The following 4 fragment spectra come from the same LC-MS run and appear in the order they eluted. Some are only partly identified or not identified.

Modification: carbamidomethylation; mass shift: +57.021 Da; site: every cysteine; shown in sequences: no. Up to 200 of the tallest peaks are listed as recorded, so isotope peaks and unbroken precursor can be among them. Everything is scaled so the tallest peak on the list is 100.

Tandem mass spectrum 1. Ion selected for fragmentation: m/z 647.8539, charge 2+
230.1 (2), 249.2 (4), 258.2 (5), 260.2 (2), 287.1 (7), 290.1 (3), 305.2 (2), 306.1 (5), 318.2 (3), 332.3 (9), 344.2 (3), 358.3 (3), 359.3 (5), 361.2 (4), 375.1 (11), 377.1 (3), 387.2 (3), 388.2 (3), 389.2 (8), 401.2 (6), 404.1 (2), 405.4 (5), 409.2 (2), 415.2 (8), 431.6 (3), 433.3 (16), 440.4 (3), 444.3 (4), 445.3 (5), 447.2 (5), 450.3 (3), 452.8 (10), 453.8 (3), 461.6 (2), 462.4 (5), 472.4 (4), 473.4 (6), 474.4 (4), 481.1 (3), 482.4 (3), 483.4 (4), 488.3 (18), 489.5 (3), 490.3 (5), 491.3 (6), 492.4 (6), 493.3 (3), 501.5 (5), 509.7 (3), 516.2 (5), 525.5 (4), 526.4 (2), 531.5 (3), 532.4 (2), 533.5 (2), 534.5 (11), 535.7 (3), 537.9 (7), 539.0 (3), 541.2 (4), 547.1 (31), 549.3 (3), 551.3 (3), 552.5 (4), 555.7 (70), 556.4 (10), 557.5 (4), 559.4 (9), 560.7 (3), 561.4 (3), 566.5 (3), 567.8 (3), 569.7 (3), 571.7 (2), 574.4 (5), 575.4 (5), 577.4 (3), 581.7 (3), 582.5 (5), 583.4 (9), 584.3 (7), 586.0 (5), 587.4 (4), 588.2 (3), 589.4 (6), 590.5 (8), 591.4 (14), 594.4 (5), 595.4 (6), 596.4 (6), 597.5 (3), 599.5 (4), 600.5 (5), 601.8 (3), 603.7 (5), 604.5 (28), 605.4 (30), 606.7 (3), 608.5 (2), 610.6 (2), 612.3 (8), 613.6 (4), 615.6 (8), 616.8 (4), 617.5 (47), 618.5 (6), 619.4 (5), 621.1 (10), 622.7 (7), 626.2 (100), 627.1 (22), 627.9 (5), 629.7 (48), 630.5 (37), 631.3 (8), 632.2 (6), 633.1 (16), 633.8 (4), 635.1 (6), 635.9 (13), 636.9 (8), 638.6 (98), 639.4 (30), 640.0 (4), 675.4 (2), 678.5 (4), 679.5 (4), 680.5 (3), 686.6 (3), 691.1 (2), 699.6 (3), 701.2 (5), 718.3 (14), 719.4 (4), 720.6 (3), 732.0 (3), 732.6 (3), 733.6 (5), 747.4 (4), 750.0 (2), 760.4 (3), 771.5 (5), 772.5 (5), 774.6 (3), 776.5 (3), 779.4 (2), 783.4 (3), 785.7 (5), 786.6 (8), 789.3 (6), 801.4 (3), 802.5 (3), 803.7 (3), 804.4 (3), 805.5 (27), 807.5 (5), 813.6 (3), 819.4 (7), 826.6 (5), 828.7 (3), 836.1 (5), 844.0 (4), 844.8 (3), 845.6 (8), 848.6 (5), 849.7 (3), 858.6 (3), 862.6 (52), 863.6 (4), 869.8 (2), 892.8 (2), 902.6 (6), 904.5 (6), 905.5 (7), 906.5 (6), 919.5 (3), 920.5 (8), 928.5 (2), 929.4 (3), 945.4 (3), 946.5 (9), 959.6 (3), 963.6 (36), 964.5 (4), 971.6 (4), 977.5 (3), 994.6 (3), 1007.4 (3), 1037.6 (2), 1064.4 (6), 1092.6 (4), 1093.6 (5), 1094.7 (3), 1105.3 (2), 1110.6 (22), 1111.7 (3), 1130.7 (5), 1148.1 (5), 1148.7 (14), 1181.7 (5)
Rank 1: IAFTGSTEIGK[Carbamyl]K
Confidence: strong, 85%
Explained intensity: 36%
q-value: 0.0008
Assigned peaks:
y2+ 318.2
y3+ 375.1
y4+ 488.3
y5+ 617.5
y6+ 718.3
y7+ 805.5
y8+ 862.6
y9+ 963.6
y10+ 1110.6
y10++ 555.7
y11+ 1181.7
y11++ 591.4
b3+ 332.3
b4+ 433.3
b5+ 490.3
b6+ 577.4
b7+ 678.5
b8+ 807.5
b9+ 920.5
b10+ 977.5
b11+ 1148.7
y8-NH3+ 845.6
y9-NH3+ 946.5
y10-H2O++ 547.1
b5-H2O+ 472.4
b6-H2O+ 559.4
parent-H2O++ 638.6
y4+ iso1 489.5
y5+ iso1 618.5
y6+ iso1 719.4
y8+ iso1 863.6
y9+ iso1 964.5
y10+ iso1 1111.7

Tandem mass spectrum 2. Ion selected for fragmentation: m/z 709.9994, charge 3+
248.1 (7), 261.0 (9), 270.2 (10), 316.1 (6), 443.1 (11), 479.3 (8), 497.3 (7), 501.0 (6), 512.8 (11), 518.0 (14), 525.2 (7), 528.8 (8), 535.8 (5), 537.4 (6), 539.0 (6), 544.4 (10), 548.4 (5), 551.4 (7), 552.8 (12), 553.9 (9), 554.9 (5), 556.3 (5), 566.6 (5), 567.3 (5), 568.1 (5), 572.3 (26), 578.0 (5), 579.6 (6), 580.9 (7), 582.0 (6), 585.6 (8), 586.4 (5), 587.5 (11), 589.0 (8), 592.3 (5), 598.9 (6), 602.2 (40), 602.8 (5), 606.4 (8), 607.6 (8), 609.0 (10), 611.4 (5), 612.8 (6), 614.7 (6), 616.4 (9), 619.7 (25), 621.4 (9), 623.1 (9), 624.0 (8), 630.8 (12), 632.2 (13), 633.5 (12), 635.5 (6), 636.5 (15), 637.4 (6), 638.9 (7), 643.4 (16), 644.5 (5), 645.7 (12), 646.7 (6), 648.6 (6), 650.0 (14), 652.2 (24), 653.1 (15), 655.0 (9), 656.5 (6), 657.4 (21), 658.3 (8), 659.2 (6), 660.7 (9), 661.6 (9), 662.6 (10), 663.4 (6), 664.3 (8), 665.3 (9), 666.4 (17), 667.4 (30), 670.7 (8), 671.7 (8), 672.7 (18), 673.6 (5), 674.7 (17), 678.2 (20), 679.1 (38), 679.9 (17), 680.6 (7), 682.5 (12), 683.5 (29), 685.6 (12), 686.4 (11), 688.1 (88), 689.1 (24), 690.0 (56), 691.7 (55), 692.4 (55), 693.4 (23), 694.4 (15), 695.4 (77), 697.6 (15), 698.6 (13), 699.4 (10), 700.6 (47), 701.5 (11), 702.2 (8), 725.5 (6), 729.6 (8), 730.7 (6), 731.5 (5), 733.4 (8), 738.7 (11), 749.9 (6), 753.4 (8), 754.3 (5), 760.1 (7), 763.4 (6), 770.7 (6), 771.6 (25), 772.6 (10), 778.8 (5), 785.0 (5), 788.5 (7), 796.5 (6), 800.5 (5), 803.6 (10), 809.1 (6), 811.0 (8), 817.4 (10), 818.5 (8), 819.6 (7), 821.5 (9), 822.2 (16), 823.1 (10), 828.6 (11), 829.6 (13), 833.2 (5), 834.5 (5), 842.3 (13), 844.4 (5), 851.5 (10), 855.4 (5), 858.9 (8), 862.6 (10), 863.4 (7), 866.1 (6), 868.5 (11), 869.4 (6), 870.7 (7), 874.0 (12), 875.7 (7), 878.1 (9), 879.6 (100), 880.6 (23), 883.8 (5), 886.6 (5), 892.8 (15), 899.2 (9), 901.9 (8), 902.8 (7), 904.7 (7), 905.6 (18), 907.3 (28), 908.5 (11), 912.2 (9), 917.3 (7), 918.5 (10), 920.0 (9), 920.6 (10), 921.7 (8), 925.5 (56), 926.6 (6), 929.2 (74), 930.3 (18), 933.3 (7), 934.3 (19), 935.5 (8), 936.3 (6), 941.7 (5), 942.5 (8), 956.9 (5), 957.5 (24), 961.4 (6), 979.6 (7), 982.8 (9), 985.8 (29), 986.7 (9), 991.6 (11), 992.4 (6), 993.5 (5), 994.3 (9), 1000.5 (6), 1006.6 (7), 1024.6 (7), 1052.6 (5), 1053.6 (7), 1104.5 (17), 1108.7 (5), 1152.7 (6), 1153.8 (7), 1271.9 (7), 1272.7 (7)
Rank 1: [Carbamyl]-AKEAEAAGADFVGDTDYINK
Confidence: moderate, 75%
Assigned peaks:
y2+ 261.0
y4+ 537.4
y6+ 753.4
y7+ 868.5
y8+ 925.5
y9+ 1024.6
b5+ 572.3
b6+ 643.4
b10+ 957.5
b11+ 1104.5
b11++ 552.8
b12++ 602.2
b13++ 630.8
b14++ 688.1
b17++ 878.1
b19++ 991.6
b6+ iso1 644.5
y6+ iso1 754.3
y7+ iso1 869.4
y8+ iso1 926.6

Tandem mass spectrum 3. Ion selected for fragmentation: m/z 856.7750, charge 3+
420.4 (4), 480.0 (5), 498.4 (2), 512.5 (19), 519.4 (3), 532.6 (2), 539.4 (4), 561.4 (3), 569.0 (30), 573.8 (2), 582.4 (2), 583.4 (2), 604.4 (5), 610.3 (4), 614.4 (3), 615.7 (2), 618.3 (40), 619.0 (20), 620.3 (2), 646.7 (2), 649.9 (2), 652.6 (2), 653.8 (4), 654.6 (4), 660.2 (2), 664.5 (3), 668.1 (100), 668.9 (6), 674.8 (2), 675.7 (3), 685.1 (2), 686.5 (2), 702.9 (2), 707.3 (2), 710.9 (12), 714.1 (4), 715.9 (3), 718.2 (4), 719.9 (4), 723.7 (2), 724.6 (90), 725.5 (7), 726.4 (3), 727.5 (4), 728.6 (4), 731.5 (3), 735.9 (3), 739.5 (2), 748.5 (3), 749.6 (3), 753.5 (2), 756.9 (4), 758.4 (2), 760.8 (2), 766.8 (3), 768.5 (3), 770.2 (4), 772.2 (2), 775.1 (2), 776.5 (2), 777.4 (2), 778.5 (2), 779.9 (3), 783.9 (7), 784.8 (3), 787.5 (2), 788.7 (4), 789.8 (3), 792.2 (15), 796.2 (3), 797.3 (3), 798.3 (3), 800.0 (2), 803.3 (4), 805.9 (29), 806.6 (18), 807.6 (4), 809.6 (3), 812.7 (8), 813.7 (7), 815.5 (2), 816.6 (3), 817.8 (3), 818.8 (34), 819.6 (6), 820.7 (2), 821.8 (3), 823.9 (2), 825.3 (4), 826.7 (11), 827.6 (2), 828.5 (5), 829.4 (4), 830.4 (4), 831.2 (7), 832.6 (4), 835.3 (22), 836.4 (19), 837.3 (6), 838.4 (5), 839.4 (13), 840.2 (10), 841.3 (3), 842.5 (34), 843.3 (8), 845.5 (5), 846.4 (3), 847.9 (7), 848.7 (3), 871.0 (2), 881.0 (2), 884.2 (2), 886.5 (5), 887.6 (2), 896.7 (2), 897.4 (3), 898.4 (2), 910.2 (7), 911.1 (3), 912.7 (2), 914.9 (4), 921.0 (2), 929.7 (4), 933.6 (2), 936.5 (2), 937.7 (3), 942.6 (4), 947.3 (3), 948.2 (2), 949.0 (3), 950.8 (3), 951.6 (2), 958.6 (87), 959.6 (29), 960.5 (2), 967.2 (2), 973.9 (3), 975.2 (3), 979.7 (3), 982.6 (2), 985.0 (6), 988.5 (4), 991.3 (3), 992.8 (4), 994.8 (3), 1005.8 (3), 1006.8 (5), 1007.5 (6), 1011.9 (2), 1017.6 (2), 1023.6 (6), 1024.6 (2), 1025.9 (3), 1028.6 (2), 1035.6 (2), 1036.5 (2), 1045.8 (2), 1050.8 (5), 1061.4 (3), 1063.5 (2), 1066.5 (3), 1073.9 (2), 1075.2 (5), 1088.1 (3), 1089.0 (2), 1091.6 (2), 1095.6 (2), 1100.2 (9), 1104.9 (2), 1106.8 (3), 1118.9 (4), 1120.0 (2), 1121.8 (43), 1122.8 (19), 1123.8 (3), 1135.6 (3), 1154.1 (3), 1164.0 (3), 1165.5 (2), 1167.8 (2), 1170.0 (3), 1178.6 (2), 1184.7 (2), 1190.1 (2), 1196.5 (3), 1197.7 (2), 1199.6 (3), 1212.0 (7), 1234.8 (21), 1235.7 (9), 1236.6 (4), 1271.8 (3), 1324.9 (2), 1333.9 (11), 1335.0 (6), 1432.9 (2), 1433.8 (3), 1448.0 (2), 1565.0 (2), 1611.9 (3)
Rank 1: unknown

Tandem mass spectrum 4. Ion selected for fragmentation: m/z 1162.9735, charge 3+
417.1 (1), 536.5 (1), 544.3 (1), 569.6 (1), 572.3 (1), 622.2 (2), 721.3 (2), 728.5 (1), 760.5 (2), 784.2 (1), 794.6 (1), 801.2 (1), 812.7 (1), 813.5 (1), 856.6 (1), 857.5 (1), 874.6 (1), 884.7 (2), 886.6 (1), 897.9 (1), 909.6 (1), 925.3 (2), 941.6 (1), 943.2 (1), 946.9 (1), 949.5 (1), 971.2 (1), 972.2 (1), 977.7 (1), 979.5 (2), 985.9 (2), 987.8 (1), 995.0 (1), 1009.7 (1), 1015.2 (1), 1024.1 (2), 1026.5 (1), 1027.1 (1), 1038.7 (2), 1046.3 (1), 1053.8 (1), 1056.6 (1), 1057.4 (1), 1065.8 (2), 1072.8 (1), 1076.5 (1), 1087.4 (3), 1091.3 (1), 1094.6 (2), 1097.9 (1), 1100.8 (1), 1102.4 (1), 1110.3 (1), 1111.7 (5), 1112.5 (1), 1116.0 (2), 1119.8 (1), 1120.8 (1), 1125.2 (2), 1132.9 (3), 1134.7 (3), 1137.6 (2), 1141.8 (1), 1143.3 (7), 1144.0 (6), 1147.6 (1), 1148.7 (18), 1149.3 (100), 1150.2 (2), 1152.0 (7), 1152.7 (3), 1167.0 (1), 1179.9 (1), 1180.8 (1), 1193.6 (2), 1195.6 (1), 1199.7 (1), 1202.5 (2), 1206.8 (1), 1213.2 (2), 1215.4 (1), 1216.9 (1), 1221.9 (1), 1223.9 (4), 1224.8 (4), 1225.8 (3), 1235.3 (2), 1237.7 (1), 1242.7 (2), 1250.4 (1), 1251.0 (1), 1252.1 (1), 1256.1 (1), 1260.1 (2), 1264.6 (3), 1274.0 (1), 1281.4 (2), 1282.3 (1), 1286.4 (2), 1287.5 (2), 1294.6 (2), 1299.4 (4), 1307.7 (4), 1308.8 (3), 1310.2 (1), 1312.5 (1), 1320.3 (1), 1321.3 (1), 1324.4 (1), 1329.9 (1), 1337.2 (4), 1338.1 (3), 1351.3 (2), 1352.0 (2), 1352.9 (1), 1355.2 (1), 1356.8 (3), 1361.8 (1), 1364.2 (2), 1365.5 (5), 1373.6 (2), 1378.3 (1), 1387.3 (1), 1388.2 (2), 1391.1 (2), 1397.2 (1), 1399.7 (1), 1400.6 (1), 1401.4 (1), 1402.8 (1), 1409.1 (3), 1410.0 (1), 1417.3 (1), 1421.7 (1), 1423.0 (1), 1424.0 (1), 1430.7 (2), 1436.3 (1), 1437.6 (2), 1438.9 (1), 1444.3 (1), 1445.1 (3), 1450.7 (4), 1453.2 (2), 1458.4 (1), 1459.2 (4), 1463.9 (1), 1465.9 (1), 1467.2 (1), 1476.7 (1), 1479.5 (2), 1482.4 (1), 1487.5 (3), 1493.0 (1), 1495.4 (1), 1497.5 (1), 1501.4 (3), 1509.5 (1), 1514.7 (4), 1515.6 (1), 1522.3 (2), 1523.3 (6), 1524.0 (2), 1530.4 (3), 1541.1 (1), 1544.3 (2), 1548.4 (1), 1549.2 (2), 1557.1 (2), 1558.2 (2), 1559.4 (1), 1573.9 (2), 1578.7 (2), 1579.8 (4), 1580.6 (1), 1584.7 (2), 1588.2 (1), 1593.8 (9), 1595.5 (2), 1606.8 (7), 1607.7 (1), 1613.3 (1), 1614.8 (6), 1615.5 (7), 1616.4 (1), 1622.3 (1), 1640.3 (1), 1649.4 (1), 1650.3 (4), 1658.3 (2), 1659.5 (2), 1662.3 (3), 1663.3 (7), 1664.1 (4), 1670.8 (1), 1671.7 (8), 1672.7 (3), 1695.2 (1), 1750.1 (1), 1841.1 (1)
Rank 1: NAIIATGSRPIELPNFK[Carbamyl]YSERVLNSTGALALK
Confidence: very weak, 15%
Other candidates: [Carbamyl]-NAIIATGSRPIELPNFKYSERVLNSTGALALK (very weak, 15%)
Too few site-determining ions to place the modification firmly.
Assigned peaks (best match):
y12++ 622.2
y14+ 1459.2
y20++ 1132.9
b9+ 884.7
b12+ 1223.9
b13+ 1337.2
b23++ 1307.7
b30++ 1614.8
b12+ iso1 1224.8
b13+ iso1 1338.1

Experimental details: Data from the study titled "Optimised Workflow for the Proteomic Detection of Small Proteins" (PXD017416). The origin of the sample is Bacillus subtilis subsp. subtilis str. 168. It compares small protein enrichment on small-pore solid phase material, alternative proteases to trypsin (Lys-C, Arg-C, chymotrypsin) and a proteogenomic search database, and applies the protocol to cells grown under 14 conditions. Recorded for this sample: strain: 168 trp+; material: cells; extract: Lys-C digest; method: LTQ Orbitrap Elite, CID. Digest: trypsin. How were the ions fragmented? By CID. Fragments were measured at unit resolution, so match them within 0.5 m/z.